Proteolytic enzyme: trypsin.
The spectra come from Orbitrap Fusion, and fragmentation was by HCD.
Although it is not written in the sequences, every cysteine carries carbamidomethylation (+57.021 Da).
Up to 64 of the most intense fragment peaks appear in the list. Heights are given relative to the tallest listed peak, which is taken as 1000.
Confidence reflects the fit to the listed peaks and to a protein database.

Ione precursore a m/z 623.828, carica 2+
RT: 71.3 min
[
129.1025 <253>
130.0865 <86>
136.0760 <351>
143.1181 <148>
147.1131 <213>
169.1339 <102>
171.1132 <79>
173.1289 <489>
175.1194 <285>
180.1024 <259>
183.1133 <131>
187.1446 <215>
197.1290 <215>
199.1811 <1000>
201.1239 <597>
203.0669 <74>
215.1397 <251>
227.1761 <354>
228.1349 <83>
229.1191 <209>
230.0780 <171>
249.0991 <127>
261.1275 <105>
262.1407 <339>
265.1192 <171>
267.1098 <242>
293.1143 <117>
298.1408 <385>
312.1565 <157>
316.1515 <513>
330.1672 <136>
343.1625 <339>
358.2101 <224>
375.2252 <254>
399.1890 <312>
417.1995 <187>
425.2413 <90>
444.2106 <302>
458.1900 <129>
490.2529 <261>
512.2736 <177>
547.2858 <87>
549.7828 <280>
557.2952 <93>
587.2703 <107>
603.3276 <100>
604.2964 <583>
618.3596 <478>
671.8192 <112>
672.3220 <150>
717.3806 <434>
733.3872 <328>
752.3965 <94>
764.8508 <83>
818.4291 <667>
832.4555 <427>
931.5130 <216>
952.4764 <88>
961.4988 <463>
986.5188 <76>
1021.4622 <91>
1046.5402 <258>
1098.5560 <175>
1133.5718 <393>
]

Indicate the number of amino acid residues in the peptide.
11 residues.

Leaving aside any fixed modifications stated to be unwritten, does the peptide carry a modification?
No reportable modification.

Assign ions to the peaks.
y1 +K 147.11 | y2 +D 262.14 | y3 +I 375.23 | y4 +D 490.25 | y5 +N 604.30 | y6 +I 717.38 | y7 +T 818.43 | y8 +L 931.51 | y9 +D 1046.54 | y10 +S 1133.57 | b2 +IS 201.12 | b3 +D 316.15 | y1-H2O 129.10 | y1-NH3 130.09 | y5-NH3 587.27 | b2-H2O 183.11 | b3-H2O 298.14 | b5-H2O 512.27 | a2 173.13 | internal-DLT-H2O 312.16 | internal-DLT 330.17 | internal-IND 343.16 | internal-SDLT 417.20 | internal-TIND 444.21 | internal-NDID 458.19

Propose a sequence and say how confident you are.
ISDLTINDIDK (confidence 0.99)

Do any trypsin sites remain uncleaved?
Missed cleavages: none.

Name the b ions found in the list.
b2 and b3.

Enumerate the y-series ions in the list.
y1, y2, y3, y4, y5, y6, y7, y8, y9 and y10.

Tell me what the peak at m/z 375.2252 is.
The signal at m/z 375.2252 is annotated y3: the last 3 residues (IDK), charge 1+.